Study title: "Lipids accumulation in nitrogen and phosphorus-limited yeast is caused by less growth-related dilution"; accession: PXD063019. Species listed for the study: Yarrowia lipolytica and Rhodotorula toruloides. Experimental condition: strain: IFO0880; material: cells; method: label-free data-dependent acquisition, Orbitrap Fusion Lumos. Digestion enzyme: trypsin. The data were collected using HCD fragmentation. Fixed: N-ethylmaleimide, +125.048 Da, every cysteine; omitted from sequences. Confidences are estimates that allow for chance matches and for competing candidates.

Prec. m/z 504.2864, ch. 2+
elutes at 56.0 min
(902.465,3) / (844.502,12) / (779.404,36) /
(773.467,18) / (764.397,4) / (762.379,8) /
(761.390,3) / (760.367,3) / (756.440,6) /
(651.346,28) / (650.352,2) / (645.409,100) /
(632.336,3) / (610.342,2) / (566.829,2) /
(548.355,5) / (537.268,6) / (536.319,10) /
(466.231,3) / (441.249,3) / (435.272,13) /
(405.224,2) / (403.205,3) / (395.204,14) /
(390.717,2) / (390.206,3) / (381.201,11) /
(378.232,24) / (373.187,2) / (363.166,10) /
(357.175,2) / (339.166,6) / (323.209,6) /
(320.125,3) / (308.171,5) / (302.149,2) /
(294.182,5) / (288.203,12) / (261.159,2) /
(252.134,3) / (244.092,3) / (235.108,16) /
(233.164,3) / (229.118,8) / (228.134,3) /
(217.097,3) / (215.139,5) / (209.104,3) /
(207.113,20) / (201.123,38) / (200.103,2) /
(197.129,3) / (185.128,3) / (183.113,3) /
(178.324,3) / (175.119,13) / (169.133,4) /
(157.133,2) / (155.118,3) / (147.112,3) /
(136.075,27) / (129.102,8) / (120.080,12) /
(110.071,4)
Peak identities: 120.080 is imm. F | 136.075 is imm. Y | 175.119 is y1 | 200.103 is internal AQ | 207.113 is a2 | 217.097 is b2-H2O | 233.164 is internal LF-CO | 235.108 is b2 | 261.159 is internal LF | 288.203 is y2 | 323.209 is y5²⁺ | 363.166 is b3 | 435.272 is y3 | 548.355 is y4 | 645.409 is y5 | 756.440 is y6-NH3 | 773.467 is y6 | 844.502 is y7
Likeliest peptide: YAQPLFIR
Chance of being right: 0.99
Other possibilities: none close
Formula: C49H74N12O11 | Calculated monoisotopic mass: 1006.5600 Da | Matched intensity: 49% | Order not shown by the fragments: none
Likely co-fragmented peptide: DLQDTFIR/2 at m/z 504.26, with 229.118 is b2 | 357.175 is b3 | 536.319 is y4 | 651.346 is y5 | 779.404 is y6